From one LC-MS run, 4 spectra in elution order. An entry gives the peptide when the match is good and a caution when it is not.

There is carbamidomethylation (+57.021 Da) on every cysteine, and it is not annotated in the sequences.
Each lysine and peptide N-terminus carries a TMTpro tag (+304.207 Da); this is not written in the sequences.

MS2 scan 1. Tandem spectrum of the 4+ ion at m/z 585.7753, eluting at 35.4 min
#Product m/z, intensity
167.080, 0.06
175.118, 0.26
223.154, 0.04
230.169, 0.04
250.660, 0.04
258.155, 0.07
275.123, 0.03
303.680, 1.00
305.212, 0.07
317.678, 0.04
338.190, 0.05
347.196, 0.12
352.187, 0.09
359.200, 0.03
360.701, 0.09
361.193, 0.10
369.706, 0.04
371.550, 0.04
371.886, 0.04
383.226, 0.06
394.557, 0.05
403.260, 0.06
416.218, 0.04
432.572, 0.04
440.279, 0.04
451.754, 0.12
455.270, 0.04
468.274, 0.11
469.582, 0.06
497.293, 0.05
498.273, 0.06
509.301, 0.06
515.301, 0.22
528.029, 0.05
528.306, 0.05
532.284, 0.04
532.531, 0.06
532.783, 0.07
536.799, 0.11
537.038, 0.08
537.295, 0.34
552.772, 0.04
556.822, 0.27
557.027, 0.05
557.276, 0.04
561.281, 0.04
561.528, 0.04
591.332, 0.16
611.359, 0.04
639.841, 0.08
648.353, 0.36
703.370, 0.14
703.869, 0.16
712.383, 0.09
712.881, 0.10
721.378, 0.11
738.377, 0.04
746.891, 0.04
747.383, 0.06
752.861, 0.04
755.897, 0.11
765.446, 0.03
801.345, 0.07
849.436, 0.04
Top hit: YS[Phospho]PSQNS[Phospho]PIHHIPSRR
Confidence: 98%
Peak identities:
* 175.118 = y1
* 515.301 = y4
* 258.155 = y4²⁺
* 765.446 = y6
* 383.226 = y6²⁺
* 451.754 = y7²⁺
* 556.822 = y9²⁺
* 371.550 = y9³⁺
* 468.274 = b1
* 497.293 = y4-H2O
* 498.273 = y4-NH3
* 611.359 = y5-NH3
* 591.332 = y10-H3PO4²⁺
* 648.353 = y11-H3PO4²⁺
* 712.383 = y12-H3PO4²⁺
* 752.861 = y12-NH3²⁺
* 755.897 = y13-H3PO4²⁺
* 537.295 = b2-H3PO4
* 721.378 = b4-H3PO4
* 801.345 = b4-H2O
* 849.436 = b5-H3PO4
* 440.279 = a1
* 561.281 = prec-H3PO4⁴⁺
* 275.123 = int. HH
* 305.212 = cleaved tag
* 371.886 = y9³⁺ isotope
* 561.528 = prec-H3PO4⁴⁺ isotope
* 712.881 = y12-H3PO4²⁺ isotope

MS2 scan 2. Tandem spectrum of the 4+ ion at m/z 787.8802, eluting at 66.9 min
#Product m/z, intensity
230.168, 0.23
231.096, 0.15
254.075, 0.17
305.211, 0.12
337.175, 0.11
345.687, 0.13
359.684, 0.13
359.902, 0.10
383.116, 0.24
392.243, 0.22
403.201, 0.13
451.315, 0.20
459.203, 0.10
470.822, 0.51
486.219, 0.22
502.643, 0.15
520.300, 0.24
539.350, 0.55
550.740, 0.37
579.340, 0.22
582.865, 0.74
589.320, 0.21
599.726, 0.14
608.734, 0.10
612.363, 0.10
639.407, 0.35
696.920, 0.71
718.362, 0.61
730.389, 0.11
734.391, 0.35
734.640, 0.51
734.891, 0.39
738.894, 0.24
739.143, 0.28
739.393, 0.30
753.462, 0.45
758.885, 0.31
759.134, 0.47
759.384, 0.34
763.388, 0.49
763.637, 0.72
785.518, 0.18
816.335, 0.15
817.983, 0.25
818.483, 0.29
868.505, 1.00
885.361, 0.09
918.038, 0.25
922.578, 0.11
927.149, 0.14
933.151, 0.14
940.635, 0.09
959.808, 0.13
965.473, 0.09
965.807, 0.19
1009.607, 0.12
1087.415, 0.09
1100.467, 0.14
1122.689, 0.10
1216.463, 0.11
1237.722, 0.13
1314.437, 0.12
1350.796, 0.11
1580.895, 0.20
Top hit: SQS[Phospho]ESS[Phospho]DEVTELDLSHGKK
Confidence: 70%
Other contenders: SQS[Phospho]ES[Phospho]SDEVTELDLSHGKK 30%
The peaks do not settle the modification site.
Peak identities for the first candidate:
* 451.315 = y1
* 940.635 = y3
* 470.822 = y3²⁺
* 539.350 = y4²⁺
* 359.902 = y4³⁺
* 582.865 = y5²⁺
* 639.407 = y6²⁺
* 696.920 = y7²⁺
* 753.462 = y8²⁺
* 502.643 = y8³⁺
* 817.983 = y9²⁺
* 868.505 = y10²⁺
* 579.340 = y10³⁺
* 918.038 = y11²⁺
* 612.363 = y11³⁺
* 392.243 = b1
* 520.300 = b2
* 816.335 = b4
* 1314.437 = b8
* 589.320 = b3-H3PO4
* 718.362 = b4-H3PO4
* 885.361 = b5-H2O
* 1087.415 = b7-H3PO4
* 1216.463 = b8-H3PO4
* 763.388 = prec-H3PO4⁴⁺
* 231.096 = int. TE
* 459.203 = int. EVTE
* 305.211 = cleaved tag
* 763.637 = prec-H3PO4⁴⁺ isotope
* 818.483 = y9²⁺ isotope

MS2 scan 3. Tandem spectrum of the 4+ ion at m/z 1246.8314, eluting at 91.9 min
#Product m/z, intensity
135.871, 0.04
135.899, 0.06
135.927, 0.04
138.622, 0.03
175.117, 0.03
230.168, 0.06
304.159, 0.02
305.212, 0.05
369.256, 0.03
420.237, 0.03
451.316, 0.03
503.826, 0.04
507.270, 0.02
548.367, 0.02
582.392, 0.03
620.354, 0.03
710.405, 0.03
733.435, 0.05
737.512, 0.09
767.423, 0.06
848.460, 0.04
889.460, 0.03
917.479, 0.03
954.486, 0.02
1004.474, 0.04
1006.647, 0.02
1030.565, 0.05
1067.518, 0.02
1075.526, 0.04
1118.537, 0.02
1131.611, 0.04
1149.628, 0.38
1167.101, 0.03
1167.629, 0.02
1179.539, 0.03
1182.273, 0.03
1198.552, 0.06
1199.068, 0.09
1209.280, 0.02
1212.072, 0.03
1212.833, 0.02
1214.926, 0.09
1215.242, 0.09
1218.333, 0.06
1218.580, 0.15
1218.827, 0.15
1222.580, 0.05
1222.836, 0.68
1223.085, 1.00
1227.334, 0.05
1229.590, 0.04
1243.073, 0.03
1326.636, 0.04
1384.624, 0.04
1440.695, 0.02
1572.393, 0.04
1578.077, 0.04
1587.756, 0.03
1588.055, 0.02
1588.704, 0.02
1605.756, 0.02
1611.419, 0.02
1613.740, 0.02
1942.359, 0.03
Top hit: KPATPAEDDEDDDIDLFGS[Phospho]DNEEEDKEAAQLREER
Confidence: 90%
Peak identities:
* 175.117 = y1
* 304.159 = y2
* 1075.526 = y15²⁺
* 737.512 = b1
* 369.256 = b1²⁺
* 1006.647 = b4
* 503.826 = b4²⁺
* 767.423 = b9²⁺
* 889.460 = b11²⁺
* 1004.474 = b13²⁺
* 1118.537 = b15²⁺
* 1942.359 = b26²⁺
* 305.212 = cleaved tag

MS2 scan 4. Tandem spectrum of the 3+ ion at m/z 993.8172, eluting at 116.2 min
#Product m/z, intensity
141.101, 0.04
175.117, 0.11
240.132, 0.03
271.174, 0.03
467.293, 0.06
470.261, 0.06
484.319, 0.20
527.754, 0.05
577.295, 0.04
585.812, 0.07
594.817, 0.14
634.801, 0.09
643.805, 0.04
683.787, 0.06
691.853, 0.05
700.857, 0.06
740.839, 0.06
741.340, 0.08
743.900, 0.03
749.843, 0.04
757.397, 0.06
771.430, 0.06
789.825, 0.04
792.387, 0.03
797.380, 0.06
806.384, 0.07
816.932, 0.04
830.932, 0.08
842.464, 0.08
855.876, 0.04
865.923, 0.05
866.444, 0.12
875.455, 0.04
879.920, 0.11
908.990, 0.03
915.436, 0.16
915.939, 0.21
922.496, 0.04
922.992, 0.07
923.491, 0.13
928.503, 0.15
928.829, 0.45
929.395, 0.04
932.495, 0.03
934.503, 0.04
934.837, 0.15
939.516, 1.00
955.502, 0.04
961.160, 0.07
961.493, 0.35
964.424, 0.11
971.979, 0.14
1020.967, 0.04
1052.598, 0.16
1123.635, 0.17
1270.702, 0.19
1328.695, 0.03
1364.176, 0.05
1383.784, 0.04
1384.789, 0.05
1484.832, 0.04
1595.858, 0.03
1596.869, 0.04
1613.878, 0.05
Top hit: RRGSS[Phospho]GS[Phospho]VDETLFALPAASEPVIR
Confidence: 40%
Other contenders: RRGS[Phospho]SGS[Phospho]VDETLFALPAASEPVIR 30%; RRGS[Phospho]S[Phospho]GSVDETLFALPAASEPVIR 25%
The peaks do not settle the modification site.
Peak identities for the first candidate:
* 175.117 = y1
* 484.319 = y4
* 771.430 = y7
* 842.464 = y8
* 939.516 = y9
* 470.261 = y9²⁺
* 1052.598 = y10
* 1123.635 = y11
* 1270.702 = y12
* 1383.784 = y13
* 1484.832 = y14
* 1613.878 = y15
* 683.787 = b9²⁺
* 964.424 = b14²⁺
* 1020.967 = b15²⁺
* 271.174 = y2-NH3
* 467.293 = y4-NH3
* 922.496 = y9-NH3
* 1595.858 = y15-H2O
* 527.754 = b7-H3PO4²⁺
* 634.801 = b9-H3PO4²⁺
* 749.843 = b11-H3PO4²⁺
* 789.825 = b11-H2O²⁺
* 806.384 = b12-H3PO4²⁺
* 879.920 = b13-H3PO4²⁺
* 915.436 = b14-H3PO4²⁺
* 971.979 = b15-H3PO4²⁺
* 961.160 = prec-H3PO4³⁺
* 240.132 = int. PAA
* 915.939 = b14-H3PO4²⁺ isotope
* 1384.789 = y13 isotope
* 1596.869 = y15-H2O isotope

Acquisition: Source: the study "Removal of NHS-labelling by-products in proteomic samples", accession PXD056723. Species in the dataset: Homo sapiens and Bos taurus. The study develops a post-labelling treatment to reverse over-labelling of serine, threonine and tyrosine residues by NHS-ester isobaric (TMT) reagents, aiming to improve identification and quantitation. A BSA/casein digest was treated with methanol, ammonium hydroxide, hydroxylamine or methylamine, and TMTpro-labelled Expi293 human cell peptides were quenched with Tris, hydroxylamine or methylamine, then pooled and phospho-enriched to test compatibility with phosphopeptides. Experimental condition: strain: Expi293; material: cell line tryptic peptides; treatment: pooled quench conditions; extract: phosphopeptide enriched (Zr IMAC); pooled channels: Tris, hydroxylamine, methylamine quench. The proteins underwent trypsin digestion. MS/MS on Orbitrap Ascend, fragmentation by HCD.